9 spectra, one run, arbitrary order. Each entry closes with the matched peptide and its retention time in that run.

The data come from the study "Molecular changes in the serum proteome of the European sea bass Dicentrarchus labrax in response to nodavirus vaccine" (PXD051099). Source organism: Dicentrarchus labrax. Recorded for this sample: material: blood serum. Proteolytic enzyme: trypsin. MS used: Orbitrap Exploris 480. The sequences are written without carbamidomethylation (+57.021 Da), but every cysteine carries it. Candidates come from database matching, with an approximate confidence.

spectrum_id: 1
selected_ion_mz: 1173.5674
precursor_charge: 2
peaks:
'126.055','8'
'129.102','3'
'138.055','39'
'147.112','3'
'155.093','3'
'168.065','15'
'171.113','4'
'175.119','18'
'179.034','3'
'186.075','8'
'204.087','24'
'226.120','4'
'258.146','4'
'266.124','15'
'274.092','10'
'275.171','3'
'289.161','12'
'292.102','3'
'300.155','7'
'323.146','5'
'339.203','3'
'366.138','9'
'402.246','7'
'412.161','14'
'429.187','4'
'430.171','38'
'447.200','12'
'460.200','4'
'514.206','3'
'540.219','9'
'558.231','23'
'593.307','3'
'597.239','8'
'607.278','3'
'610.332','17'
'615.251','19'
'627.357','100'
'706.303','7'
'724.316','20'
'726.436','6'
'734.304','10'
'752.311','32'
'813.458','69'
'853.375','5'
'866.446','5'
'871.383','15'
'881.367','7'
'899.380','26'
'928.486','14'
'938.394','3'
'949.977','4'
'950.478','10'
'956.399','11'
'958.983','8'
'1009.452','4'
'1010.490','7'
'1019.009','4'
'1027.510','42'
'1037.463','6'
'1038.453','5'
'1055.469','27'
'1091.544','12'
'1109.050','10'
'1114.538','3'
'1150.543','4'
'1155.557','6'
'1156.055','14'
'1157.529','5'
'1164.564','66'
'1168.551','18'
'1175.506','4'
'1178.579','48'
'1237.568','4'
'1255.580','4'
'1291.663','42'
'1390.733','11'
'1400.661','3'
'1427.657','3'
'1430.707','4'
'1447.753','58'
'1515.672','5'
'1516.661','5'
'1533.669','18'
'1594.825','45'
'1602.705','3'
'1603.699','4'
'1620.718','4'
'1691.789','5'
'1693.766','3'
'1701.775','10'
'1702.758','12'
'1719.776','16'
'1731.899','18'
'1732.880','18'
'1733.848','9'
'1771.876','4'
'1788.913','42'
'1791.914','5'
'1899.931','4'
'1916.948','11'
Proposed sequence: EYHQGHFGVISYDSVPQINR
Confidence in the match: very strong
Fragment matches: 175.119 y1; 289.161 y2; 402.246 y3; 627.357 y5; 813.458 y7; 928.486 y8; 1091.544 y9; 1178.579 y10; 1291.663 y11; 1390.733 y12; 1447.753 y13; 1594.825 y14; 1731.899 y15; 866.446 y15++; 1788.913 y16; 1916.948 y17; 958.983 y17++; 1027.510 y18++; 1109.050 y19++; 430.171 b3; 558.231 b4; 615.251 b5; 752.311 b6; 899.380 b7; 956.399 b8; 1055.469 b9; 1168.551 b10; 1255.580 b11; 1533.669 b13; 1620.718 b14; 1719.776 b15; 610.332 y5-NH3; 1771.876 y16-NH3; 1899.931 y17-NH3; 949.977 y17-H2O++; 950.478 y17-NH3++; 1019.009 y18-NH3++; 412.161 b3-H2O; 540.219 b4-H2O; 597.239 b5-H2O; 734.304 b6-H2O; 881.367 b7-H2O; 938.394 b8-H2O; 1037.463 b9-H2O; 1038.453 b9-NH3; 1150.543 b10-H2O; 1237.568 b11-H2O; 1515.672 b13-H2O; 1516.661 b13-NH3; 1602.705 b14-H2O; 1701.775 b15-H2O; 1702.758 b15-NH3; 724.316 a6; 871.383 a7; 1691.789 a15; 1164.564 precursor-H2O++; 226.120 PQ internal; 266.124 HQ internal; 323.146 HQG internal; 339.203 PQI internal; 429.187 YHQ internal; 1603.699 b14-H2O M+1
RT (min): 54.8

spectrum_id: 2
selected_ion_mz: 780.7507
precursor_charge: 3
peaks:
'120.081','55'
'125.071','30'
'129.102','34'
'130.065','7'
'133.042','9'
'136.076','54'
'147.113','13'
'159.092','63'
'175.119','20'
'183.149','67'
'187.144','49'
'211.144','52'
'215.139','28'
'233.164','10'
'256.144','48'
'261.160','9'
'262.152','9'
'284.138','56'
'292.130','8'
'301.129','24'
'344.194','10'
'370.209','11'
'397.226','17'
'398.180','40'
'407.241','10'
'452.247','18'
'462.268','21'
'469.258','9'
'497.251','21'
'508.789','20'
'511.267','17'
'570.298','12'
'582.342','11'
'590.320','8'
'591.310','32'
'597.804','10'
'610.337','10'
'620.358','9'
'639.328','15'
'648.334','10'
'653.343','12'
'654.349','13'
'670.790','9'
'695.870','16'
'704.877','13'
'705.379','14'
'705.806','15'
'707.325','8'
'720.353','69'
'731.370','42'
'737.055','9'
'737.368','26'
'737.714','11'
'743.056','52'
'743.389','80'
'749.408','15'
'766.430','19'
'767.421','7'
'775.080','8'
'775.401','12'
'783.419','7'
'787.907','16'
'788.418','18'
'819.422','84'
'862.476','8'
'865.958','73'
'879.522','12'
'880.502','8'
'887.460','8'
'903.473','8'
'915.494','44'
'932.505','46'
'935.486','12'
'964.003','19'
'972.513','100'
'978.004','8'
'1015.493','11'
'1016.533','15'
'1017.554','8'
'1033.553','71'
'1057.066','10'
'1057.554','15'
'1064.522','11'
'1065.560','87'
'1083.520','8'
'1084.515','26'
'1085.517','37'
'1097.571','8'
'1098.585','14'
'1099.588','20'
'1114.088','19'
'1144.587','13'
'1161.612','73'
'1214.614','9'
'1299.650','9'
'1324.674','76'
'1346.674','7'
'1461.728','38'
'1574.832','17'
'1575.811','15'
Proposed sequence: LPWNVGVLHYQTLVEETVSR
Confidence in the match: very strong
Fragment matches: 175.119 y1; 262.152 y2; 462.268 y4; 591.310 y5; 720.353 y6; 819.422 y7; 932.505 y8; 1033.553 y9; 1161.612 y10; 1324.674 y11; 1461.728 y12; 731.370 y12++; 1574.832 y13; 787.907 y13++; 865.958 y15++; 915.494 y16++; 972.513 y17++; 1065.560 y18++; 1114.088 y19++; 743.056 y19+++; 211.144 b2; 397.226 b3; 511.267 b4; 610.337 b5; 766.430 b7; 508.789 b9++; 590.320 b10++; 654.349 b11++; 704.877 b12++; 344.194 y3-NH3; 1016.533 y9-NH3; 1144.587 y10-NH3; 964.003 y17-NH3++; 862.476 b8-NH3; 695.870 b12-H2O++; 183.149 a2; 582.342 a5; 775.080 precursor-NH3+++; 187.144 TL-CO internal; 215.139 TL internal; 256.144 PW-CO internal; 284.138 PW internal; 292.130 YQ internal; 301.129 WN internal; 370.209 NVGV internal; 398.180 PWN internal; 407.241 GVLH internal; 497.251 PWNV internal; 653.343 PWNVGV internal; 136.076 imm(Y); 159.092 imm(W); 705.379 b12++ M+1; 743.389 y19+++ M+1
RT (min): 88.2

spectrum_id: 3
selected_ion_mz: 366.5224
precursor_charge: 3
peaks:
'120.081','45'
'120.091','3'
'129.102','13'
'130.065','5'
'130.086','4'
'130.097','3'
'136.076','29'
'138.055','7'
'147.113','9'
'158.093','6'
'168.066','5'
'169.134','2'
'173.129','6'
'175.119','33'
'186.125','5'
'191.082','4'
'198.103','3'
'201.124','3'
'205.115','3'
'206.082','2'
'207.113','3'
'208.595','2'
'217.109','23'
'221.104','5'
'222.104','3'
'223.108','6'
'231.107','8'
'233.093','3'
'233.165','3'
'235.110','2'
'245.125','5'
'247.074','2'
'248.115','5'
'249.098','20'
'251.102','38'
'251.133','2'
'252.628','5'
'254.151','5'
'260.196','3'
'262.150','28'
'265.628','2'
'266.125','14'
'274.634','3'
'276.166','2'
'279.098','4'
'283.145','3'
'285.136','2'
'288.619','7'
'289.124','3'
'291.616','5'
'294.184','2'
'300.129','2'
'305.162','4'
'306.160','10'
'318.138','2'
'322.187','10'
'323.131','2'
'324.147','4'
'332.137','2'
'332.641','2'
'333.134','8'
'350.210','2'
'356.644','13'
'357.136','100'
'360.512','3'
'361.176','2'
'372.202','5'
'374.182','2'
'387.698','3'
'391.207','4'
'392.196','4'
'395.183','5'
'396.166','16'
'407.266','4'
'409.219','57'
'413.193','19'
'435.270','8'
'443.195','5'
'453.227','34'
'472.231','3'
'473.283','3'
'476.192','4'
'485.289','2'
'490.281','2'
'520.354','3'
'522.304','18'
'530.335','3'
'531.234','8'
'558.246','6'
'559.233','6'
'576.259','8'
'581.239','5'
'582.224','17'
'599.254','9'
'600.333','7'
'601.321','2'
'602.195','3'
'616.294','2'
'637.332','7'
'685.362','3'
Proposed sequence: QHFYLFSR
Confidence in the match: very strong
Fragment matches: 175.119 y1; 262.150 y2; 409.219 y3; 205.115 y3++; 522.304 y4; 685.362 y5; 266.125 b2; 413.193 b3; 576.259 b4; 158.093 y1-NH3; 245.125 y2-NH3; 391.207 y3-H2O; 392.196 y3-NH3; 248.115 b2-H2O; 249.098 b2-NH3; 395.183 b3-H2O; 396.166 b3-NH3; 558.246 b4-H2O; 559.233 b4-NH3; 207.113 FS-CO internal; 235.110 FS internal; 285.136 HF internal; 120.081 imm(F); 136.076 imm(Y)
RT (min): 46.1

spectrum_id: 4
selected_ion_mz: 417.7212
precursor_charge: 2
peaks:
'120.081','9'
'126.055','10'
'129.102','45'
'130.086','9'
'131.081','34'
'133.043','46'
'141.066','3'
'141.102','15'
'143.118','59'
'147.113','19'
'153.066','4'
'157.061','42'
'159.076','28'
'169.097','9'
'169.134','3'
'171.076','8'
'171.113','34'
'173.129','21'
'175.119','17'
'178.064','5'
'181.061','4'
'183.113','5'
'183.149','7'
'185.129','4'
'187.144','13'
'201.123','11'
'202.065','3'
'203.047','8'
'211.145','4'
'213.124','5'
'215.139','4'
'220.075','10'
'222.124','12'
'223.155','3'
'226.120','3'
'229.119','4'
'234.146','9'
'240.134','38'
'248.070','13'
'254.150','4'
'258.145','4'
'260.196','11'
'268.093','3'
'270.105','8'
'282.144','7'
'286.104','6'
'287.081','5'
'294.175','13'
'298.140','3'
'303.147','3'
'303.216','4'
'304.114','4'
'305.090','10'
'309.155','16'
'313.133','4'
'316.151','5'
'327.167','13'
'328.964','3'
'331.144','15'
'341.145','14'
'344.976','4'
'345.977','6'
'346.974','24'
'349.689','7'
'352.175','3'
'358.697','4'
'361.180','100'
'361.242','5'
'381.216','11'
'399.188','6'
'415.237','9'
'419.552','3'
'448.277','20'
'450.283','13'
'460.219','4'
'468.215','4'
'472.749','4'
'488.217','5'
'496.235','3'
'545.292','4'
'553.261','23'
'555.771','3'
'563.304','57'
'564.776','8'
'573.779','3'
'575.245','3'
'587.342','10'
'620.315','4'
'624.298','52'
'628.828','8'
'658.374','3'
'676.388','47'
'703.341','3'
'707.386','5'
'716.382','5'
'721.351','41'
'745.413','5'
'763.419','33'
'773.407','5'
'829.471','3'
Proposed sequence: IPAGDFSK
Confidence in the match: very strong
Fragment matches: 147.113 y1; 234.146 y2; 381.216 y3; 496.235 y4; 553.261 y5; 624.298 y6; 721.351 y7; 361.180 y7++; 211.145 b2; 129.102 y1-H2O; 130.086 y1-NH3; 703.341 y7-H2O; 352.175 y7-H2O++; 183.149 a2; 226.120 PAG internal; 341.145 PAGD internal; 488.217 PAGDF internal; 575.245 PAGDFS internal; 120.081 imm(F)
RT (min): 26.4

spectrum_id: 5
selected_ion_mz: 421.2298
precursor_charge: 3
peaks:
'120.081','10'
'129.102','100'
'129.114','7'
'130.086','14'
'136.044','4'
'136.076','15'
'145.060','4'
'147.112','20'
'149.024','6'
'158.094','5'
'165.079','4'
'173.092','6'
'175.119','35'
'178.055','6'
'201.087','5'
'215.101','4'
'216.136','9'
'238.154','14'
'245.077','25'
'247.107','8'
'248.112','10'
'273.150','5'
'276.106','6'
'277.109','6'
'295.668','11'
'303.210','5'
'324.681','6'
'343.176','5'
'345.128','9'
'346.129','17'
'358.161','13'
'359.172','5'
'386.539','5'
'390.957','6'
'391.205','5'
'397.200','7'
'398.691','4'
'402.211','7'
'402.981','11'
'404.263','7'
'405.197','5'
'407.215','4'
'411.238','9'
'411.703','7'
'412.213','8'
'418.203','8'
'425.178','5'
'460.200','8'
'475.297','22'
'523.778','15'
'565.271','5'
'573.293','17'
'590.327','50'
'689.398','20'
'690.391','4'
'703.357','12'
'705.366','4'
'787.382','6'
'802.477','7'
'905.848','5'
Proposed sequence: SKDELVDATKR
Confidence in the match: very strong
Fragment matches: 175.119 y1; 303.210 y2; 404.263 y3; 475.297 y4; 238.154 y4++; 590.327 y5; 295.668 y5++; 689.398 y6; 802.477 y7; 523.778 y9++; 216.136 b2; 460.200 b4; 573.293 b5; 787.382 b7; 158.094 y1-NH3; 358.161 DEL internal; 129.114 imm(R)
RT (min): 17.7

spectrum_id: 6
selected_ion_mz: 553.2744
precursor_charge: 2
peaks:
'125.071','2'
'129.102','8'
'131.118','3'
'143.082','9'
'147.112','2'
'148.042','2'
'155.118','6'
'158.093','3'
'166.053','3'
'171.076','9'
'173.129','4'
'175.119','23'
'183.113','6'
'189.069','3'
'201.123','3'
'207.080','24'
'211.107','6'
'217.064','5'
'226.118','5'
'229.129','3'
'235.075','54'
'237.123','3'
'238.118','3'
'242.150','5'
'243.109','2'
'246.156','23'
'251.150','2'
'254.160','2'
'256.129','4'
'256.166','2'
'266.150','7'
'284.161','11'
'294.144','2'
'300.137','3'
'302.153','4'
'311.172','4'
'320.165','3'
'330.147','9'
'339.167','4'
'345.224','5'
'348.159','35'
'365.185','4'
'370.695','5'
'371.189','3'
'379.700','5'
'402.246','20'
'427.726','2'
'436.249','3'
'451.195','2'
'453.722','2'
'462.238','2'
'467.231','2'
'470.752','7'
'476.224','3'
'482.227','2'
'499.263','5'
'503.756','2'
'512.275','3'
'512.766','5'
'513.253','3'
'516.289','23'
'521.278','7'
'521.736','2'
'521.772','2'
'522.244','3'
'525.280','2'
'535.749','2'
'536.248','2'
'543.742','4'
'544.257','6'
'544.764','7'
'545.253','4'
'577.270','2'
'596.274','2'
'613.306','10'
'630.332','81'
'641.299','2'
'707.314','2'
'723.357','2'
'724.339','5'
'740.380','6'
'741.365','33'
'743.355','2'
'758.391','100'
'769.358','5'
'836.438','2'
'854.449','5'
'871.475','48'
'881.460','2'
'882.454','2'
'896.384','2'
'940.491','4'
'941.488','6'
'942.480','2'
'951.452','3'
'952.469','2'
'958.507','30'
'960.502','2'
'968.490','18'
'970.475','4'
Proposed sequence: M[Oxidation]SLQNNGVAR
Confidence in the match: very strong
Fragment matches: 175.119 y1; 246.156 y2; 345.224 y3; 402.246 y4; 516.289 y5; 630.332 y6; 758.391 y7; 379.700 y7++; 871.475 y8; 958.507 y9; 235.075 b2; 348.159 b3; 158.093 y1-NH3; 229.129 y2-NH3; 499.263 y5-NH3; 613.306 y6-NH3; 741.365 y7-NH3; 371.189 y7-NH3++; 854.449 y8-NH3; 427.726 y8-NH3++; 940.491 y9-H2O; 941.488 y9-NH3; 470.752 y9-H2O++; 171.076 b2-CH4SO; 217.064 b2-H2O; 284.161 b3-CH4SO; 330.147 b3-H2O; 207.080 a2; 320.165 a3; 521.278 precursor-CH4SO++; 544.764 precursor-NH3++; 173.129 SL-CO internal; 183.113 SL-H2O internal; 201.123 SL internal; 242.150 LQ internal; 243.109 QN internal
RT (min): 18.3

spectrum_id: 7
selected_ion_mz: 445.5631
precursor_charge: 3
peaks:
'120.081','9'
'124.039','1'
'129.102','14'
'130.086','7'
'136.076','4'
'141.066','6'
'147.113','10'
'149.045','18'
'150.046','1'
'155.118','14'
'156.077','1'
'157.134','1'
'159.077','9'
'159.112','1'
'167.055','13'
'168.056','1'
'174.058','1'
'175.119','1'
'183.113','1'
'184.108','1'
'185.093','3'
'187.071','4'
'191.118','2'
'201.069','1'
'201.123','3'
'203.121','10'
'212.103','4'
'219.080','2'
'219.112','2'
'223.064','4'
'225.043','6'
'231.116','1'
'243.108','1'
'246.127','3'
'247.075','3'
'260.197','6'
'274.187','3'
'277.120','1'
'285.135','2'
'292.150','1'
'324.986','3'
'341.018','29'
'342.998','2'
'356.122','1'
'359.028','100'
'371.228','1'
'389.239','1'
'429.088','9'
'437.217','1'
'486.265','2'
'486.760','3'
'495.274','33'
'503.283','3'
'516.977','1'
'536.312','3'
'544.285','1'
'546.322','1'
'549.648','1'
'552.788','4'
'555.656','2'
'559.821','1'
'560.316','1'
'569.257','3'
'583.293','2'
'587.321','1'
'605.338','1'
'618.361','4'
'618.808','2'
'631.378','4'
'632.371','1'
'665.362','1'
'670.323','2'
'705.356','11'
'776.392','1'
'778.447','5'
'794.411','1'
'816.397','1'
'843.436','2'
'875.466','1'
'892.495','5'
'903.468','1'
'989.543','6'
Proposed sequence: VMDPNFKENLK
Confidence in the match: very strong
Fragment matches: 147.113 y1; 260.197 y2; 503.283 y4; 631.378 y5; 778.447 y6; 892.495 y7; 989.543 y8; 495.274 y8++; 552.788 y9++; 231.116 b2; 129.102 y1-H2O; 130.086 y1-NH3; 875.466 y7-NH3; 486.760 y8-NH3++; 203.121 a2; 120.081 imm(F)
RT (min): 33.4

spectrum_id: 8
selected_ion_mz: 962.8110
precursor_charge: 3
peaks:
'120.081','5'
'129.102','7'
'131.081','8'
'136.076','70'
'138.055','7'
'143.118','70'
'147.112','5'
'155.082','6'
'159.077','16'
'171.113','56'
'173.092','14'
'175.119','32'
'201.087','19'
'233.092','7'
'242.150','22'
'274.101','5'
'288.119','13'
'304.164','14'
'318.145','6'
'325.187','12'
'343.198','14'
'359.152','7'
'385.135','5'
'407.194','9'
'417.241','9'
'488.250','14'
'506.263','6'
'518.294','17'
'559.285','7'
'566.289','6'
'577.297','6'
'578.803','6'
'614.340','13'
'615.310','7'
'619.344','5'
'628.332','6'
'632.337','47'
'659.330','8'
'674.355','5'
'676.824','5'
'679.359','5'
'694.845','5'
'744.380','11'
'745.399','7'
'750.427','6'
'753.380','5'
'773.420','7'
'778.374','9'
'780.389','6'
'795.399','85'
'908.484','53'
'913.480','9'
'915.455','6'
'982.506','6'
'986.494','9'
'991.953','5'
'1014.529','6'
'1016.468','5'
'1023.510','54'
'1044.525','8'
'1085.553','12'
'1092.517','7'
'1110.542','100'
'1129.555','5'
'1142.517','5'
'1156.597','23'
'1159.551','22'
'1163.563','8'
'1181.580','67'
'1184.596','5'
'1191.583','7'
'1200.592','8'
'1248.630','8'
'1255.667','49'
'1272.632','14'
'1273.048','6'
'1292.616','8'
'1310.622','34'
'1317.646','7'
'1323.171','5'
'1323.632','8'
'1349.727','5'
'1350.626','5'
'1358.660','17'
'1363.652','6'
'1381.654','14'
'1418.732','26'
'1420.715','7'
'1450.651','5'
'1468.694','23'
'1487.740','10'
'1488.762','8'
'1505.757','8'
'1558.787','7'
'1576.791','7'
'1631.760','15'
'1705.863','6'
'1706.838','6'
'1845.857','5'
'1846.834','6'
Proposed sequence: AVATYALTLHDVYSAEASDLYNTLER
Confidence in the match: very strong
Fragment matches: 175.119 y1; 304.164 y2; 417.241 y3; 518.294 y4; 632.337 y5; 795.399 y6; 908.484 y7; 1023.510 y8; 1110.542 y9; 1181.580 y10; 1310.622 y11; 1381.654 y12; 1468.694 y13; 1631.760 y14; 1845.857 y16; 991.953 y17++; 1358.660 y24++; 171.113 b2; 242.150 b3; 343.198 b4; 506.263 b5; 577.297 b6; 1156.597 b11; 578.803 b11++; 1255.667 b12; 628.332 b12++; 1418.732 b13; 1505.757 b14; 753.380 b14++; 1576.791 b15; 1705.863 b16; 615.310 y5-NH3; 778.374 y6-NH3; 1163.563 y10-H2O; 1292.616 y11-H2O; 1363.652 y12-H2O; 325.187 b4-H2O; 488.250 b5-H2O; 559.285 b6-H2O; 773.420 b8-H2O; 1487.740 b14-H2O; 744.380 b14-H2O++; 1558.787 b15-H2O; 143.118 a2; 131.081 SA-CO internal; 155.082 AT-H2O internal; 159.077 SA internal; 173.092 AT internal; 201.087 AE internal; 274.101 ASD internal; 288.119 SAE internal; 407.194 ATYA internal; 136.076 imm(Y)
RT (min): 94.5

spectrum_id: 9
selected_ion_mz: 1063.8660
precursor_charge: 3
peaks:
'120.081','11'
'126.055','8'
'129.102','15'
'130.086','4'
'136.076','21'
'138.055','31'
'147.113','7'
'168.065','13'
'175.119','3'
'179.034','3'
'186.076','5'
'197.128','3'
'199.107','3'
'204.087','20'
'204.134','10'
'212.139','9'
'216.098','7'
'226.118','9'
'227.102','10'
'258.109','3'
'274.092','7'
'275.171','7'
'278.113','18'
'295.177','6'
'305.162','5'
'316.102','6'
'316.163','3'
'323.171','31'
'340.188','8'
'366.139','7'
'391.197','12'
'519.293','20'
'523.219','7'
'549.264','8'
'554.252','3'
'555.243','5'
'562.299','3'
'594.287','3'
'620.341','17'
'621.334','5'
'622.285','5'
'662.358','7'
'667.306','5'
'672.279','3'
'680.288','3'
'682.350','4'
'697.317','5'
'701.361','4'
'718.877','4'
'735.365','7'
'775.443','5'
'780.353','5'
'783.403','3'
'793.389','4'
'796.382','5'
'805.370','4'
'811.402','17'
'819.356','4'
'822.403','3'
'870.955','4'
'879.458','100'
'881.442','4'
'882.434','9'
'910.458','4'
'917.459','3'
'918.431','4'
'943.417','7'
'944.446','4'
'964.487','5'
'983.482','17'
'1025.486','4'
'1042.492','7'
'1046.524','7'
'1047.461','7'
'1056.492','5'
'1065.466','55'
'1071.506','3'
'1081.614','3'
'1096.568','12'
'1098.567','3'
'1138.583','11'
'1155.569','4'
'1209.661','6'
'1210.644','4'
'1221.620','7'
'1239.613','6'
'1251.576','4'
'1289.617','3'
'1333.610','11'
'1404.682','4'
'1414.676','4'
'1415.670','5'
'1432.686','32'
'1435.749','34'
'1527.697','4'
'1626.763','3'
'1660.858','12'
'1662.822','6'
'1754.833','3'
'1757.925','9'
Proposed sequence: YNLYKEPYFDVPPQPEIITFDTPFAGK
Confidence in the match: very strong
Fragment matches: 147.113 y1; 204.134 y2; 275.171 y3; 519.293 y5; 620.341 y6; 735.365 y7; 882.434 y8; 983.482 y9; 1096.568 y10; 1209.661 y11; 1435.749 y13; 1660.858 y15; 1757.925 y16; 879.458 y16++; 278.113 b2; 391.197 b3; 682.350 b5; 811.402 b6; 1071.506 b8; 1333.610 b10; 667.306 b10++; 1432.686 b11; 1626.763 b13; 1754.833 b14; 129.102 y1-H2O; 130.086 y1-NH3; 870.955 y16-NH3++; 793.389 b6-H2O; 1414.676 b11-H2O; 783.403 a6; 1404.682 a11; 197.128 VP internal; 199.107 TP internal; 226.118 PQ internal; 227.102 EP internal; 316.163 PFA internal; 323.171 PPQ internal; 340.188 PEI internal; 523.219 PYFD internal; 549.264 PPQPE internal; 622.285 PYFDV internal; 120.081 imm(F); 136.076 imm(Y); 1415.670 b11-H2O M+1
RT (min): 97.8